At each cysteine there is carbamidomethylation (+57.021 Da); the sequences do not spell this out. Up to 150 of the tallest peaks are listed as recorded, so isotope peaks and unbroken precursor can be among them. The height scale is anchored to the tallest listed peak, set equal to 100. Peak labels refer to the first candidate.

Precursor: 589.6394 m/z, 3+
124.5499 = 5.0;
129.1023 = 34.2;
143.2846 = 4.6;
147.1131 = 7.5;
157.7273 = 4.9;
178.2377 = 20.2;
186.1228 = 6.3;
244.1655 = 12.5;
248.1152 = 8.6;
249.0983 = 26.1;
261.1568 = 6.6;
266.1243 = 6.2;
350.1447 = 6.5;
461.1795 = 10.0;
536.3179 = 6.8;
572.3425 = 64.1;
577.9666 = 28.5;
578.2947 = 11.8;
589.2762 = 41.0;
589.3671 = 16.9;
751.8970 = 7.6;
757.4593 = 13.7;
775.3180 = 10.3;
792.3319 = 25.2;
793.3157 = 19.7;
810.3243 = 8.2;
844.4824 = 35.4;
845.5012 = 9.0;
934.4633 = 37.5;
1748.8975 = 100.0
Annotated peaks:
147.11 → y1+
261.16 → y2+
572.34 → y5+
757.46 → y7+
844.48 → y8+
536.32 → y11++
266.12 → b2+
810.32 → b8+
129.10 → y1-H2O+
248.12 → b2-H2O+
249.10 → b2-NH3+
350.14 → b3-NH3+
792.33 → b8-H2O+
793.32 → b8-NH3+
186.12 → int(GK)
Best match: QHTEEAGGLSGKPLTNK (confident, 99%)
Formula: C74H123N23O27; Calculated mass: 1765.8959 Da; Intensity explained: 46%; Observed mass: 1765.896 Da; Order taken from the database: Q1-H2, T3-A6, G11-K12, P13-T15

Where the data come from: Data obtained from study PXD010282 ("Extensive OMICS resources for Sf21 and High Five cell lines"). Species listed for the study: Spodoptera frugiperda and Trichoplusia ni. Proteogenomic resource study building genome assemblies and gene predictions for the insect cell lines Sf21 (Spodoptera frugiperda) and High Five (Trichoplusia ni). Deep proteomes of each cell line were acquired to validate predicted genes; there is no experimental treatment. Experimental condition: strain: High Five; material: cells; extract: tryptic peptides, high pH reversed-phase prefractionated; method: MaxQuant Andromeda peak list, HCD FTMS. Peptides were generated by digestion with trypsin. Charge deconvolution was applied to those fragments whose charge was readable.